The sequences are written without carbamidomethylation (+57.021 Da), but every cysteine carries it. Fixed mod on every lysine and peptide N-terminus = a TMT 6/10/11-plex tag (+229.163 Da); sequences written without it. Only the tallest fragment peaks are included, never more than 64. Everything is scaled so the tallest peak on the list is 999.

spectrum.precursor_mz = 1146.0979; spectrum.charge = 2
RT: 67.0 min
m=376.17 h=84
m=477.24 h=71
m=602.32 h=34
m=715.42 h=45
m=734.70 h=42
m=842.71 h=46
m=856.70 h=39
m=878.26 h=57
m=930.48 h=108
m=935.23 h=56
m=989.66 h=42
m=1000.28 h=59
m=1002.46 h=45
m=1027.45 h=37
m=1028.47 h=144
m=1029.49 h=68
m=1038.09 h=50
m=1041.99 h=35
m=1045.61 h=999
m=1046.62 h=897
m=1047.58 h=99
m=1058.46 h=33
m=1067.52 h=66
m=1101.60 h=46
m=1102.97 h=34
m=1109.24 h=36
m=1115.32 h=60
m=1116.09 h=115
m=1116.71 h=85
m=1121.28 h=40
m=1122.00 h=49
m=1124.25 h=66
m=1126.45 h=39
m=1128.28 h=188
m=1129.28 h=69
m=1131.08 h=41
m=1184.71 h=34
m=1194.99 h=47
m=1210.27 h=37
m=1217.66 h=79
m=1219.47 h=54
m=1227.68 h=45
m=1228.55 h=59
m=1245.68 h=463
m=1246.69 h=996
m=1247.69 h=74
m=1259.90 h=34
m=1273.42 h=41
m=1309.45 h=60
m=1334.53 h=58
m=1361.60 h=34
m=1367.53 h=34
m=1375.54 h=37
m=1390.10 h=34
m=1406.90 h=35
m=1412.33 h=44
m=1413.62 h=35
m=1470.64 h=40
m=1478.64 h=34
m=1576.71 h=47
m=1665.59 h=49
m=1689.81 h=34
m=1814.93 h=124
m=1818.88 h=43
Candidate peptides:
#1 RSELSQDAEPAGSQETK (prob. 99%)
Elemental formula: C89[13C]8H161N25[15N]2O36 | Calculated mass: 2290.1807 Da | Precursor mass error: +0.3 ppm | Share of listed intensity explained: 69% | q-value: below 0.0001 | From protein: U3 small nucleolar RNA-associated protein 14 homolog A (UTP14A, Q9BVJ6) | Location: 433-449 | Measured neutral mass: 2290.181 Da
Fragment matches:
m/z 376.17: y1
m/z 477.24: y2
m/z 602.32: b3
m/z 715.42: b4
m/z 930.48: b6
m/z 1027.45: b7-H2O
m/z 1028.47: b7-NH3
m/z 1045.61: b7
m/z 1046.62: y8
m/z 1047.58: y8 isotope
m/z 1116.71: b8
m/z 1217.66: a9
m/z 1227.68: b9-H2O
m/z 1245.68: b9
m/z 1246.69: y10
m/z 1247.69: y10 isotope
m/z 1361.60: y11
m/z 1413.62: b11
m/z 1470.64: b12
m/z 1576.71: y13
m/z 1689.81: y14
m/z 1814.93: b15
m/z 1818.88: y15

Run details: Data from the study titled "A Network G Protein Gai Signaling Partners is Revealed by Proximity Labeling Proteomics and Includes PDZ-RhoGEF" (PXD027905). The biological source of the sample is Homo sapiens. The study used BioID2 proximity labeling in intact cells to find proteins that selectively interact with the GTP-bound (active) form of Gαi1. Biotinylated proteins from cells expressing BioID2-tagged Gαi1 constructs, including a constitutively active mutant, were compared by TMT 10-plex quantitative proteomics. All conditions are multiplexed in one pooled, fractionated sample. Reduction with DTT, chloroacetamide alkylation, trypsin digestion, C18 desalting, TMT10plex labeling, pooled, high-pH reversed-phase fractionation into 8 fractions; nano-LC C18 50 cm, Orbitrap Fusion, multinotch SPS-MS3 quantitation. The protein sample was treated with trypsin for digestion. Precursors were fragmented using CID; instrument: Orbitrap Fusion. Low-resolution MS/MS; allow 0.5 m/z on fragment masses.